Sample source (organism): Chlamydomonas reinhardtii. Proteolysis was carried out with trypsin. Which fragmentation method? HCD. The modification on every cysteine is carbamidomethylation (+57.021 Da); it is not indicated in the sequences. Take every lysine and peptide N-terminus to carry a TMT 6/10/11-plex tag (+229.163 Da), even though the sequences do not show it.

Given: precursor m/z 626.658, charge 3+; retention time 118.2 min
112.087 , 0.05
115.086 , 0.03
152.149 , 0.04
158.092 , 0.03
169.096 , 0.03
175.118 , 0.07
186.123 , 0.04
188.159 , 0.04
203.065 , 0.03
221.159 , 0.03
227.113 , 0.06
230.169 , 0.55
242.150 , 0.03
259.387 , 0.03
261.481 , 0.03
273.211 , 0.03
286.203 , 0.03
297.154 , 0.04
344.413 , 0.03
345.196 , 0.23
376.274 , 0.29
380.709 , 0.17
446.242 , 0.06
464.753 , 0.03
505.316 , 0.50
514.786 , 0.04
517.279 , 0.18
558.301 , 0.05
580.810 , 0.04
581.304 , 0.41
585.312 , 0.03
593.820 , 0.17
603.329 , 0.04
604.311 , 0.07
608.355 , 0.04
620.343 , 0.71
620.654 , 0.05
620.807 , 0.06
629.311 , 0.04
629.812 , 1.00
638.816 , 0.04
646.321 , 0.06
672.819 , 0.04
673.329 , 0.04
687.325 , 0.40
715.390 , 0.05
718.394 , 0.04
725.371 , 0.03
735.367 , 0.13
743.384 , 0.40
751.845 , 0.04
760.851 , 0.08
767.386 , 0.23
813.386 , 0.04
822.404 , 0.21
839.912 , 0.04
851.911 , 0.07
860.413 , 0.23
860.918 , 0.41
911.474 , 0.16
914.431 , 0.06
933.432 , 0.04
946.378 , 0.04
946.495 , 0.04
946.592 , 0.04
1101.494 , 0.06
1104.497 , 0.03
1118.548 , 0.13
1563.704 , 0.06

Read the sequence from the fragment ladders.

Precursor at m/z 626.658 and 3+, hence neutral mass 1876.952 Da.

y series from the C-terminal end, starting value H2O + H+ (19.018):
y1 376.274: +357.256 = K(+229.16)
y2 505.316: +129.042 = E
y3 620.343: +115.027 = D
y4 735.367: +115.024 = D
y5 822.404: +87.037 = S
y ion 1118.548: +296.144 = an unassigned stretch
Taking the last y ion from MH+ leaves 759.41 = an unassigned stretch

With a proton (1.007) as the starting point, the b ladder from the N-terminus reads:
b1 345.196: +344.189 = D with the terminal +229.16
b2 446.242: +101.046 = T
b3 517.279: +71.037 = A
b4 604.311: +87.032 = S

Joining the ladders at b 604.311 and y 1118.548: 156.11 = R

These singly charged ions give only part of the sequence: DTASR<296.144>SDDEK.

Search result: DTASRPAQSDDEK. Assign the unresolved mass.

Gap 296.144 -> PAQ (296.148)
The peptide's calculated mass is 1876.953 Da.

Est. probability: 99%
Assigned peaks: 376.274 = y1+; 505.316 = y2+; 620.343 = y3+; 735.367 = y4+; 822.404 = y5+; 1118.548 = y8+; 767.386 = y12++; 345.196 = b1+; 446.242 = b2+; 517.279 = b3+; 604.311 = b4+; 380.709 = b5++; 464.753 = b7++; 629.812 = b10++; 687.325 = b11++; 751.845 = b12++; 933.432 = y6-NH3+; 629.311 = y9-NH3++; 743.384 = b5-NH3+; 911.474 = b7-NH3+; 620.807 = b10-H2O++; 620.654 = prec-H2O+++; 169.096 = int. PA; 203.065 = int. SD; 297.154 = int. PAQ; 112.087 = imm. R-NH3; 230.169 = tag ion